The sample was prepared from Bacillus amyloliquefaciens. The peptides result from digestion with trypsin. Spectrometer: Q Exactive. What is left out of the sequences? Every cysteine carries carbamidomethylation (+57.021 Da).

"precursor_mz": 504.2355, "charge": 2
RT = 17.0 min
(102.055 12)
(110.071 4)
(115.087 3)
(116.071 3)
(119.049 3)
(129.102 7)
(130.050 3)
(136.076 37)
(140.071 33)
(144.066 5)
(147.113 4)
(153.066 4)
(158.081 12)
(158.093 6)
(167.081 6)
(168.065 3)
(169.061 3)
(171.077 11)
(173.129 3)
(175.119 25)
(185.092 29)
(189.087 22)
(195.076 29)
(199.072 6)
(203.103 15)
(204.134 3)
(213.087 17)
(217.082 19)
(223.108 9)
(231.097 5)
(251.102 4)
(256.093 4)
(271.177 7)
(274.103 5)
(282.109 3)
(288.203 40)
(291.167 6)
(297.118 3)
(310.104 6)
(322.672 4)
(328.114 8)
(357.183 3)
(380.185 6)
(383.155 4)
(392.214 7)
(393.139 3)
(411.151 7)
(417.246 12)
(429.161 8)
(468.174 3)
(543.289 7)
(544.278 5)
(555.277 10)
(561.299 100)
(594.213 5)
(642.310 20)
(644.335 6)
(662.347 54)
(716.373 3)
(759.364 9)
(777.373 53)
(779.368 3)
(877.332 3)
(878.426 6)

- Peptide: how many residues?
  Its length is 9 residues.

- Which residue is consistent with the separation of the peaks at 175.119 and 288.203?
  Delta = 113.084; match: leucine or isoleucine (L/I) (residue mass 113.084).

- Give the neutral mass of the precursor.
  That works out to 1006.456 Da: (m/z − 1.00728) × 2.

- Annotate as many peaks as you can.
  y1	175.119
y2	288.203
y3	417.246
y5	561.299
y6	662.347
y7	777.373
y8	878.426
b2	231.097
y1-NH3	158.093
y2-NH3	271.177
y5-H2O	543.289
y5-NH3	544.278
y6-H2O	644.335
y6-H2O^2	322.672
y7-H2O	759.364
y7-H2O^2	380.185
b2-H2O	213.087
b3-H2O	328.114
b4-H2O	429.161
a1	102.055
a2	203.103
internal-TD-CO	189.087
internal-TD-H2O	199.072
internal-TD	217.082
internal-DTG-H2O	256.093
internal-DTG	274.103

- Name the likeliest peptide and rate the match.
  ETDTGSELR 99%

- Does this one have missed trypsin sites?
  No missed sites.

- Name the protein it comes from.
  Serine protease (BKP66_02980, A0AAP7TCV4), residues 404 to 412; it is shared, with other genes numbering 1.

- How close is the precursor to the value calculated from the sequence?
  -0.3 ppm, based on a calculated m/z of 504.2356.